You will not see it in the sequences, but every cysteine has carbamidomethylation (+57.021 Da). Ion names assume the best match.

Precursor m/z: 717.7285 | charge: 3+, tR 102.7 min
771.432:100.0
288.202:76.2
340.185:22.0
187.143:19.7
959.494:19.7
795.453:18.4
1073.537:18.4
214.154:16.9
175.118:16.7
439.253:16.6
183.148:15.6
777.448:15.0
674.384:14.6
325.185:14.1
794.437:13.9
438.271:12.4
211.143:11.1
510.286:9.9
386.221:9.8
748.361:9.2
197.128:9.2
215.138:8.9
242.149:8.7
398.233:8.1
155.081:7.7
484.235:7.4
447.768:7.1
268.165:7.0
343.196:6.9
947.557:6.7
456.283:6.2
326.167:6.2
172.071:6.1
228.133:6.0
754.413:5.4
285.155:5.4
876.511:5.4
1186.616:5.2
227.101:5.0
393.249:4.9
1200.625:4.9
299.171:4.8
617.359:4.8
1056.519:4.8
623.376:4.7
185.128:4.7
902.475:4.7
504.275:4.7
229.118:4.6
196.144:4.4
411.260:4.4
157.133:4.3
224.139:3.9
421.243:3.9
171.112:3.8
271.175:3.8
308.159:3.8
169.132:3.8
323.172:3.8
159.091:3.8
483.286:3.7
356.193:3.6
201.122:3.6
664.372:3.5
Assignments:
mz,ion
175.118,y1 +R
288.202,y2 +I
504.275,y4 +TD
617.359,y5 +L
674.384,y6 +G
771.432,y7 +P
386.221,y7++
902.475,y8 +M
959.494,y9 +G
1073.537,y10 +N
1186.616,y11 +L
242.149,b2 +QI
343.196,b3 +T
456.283,b4 +I
795.453,b7 +PIE
271.175,y2-NH3
754.413,y7-NH3
1056.519,y10-NH3
224.139,b2-H2O
325.185,b3-H2O
326.167,b3-NH3
438.271,b4-H2O
439.253,b4-NH3
777.448,b7-H2O
876.511,b8-H2O
947.557,b9-H2O
214.154,a2
155.081,internal-PG
157.133,internal-AL-CO
171.112,internal-VA
172.071,internal-NG
183.148,internal-IP-CO
185.128,internal-AL
187.143,internal-IT-CO
197.128,internal-IT-H2O
201.122,internal-EV-CO
211.143,internal-IP
215.138,internal-IT
228.133,internal-LN
229.118,internal-EV
268.165,internal-PGL
285.155,internal-LNG
299.171,internal-ALN
340.185,internal-PIE
356.193,internal-ALNG
484.235,internal-PGLTD
510.286,internal-PIEVA
623.376,internal-PIEVAL
Potential peptides:
- QITIPIEVALNGMPGLTDIR - 0.99
Modifications: none
Molecular formula: C95H163N25O29S
Bond coverage: 14 of 19
Protein: Putative Heavy metal efflux pump, CzcA family, Acriflavine resistance protein B (NITMOv2_2410, A0A0K2GCY9)
Location: 64-83
Order not fixed by the main ion series: Q1-I2, P5-E7, V8-A9, T17-D18

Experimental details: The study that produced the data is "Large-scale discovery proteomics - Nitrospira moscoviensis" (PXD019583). Species of origin: Nitrospira moscoviensis. The sample: run type: fraction series; strain: M-1; genome: NZ_CP011801.1; material: cells; medium: NOB mineral salts medium with nitrite; setting: membrane bioreactor, steady state; extract: soluble protein fraction, high pH reversed-phase fractionated; fraction: high pH fraction 8. Protein cleavage by trypsin. Measurements were performed with Q Exactive as the instrument.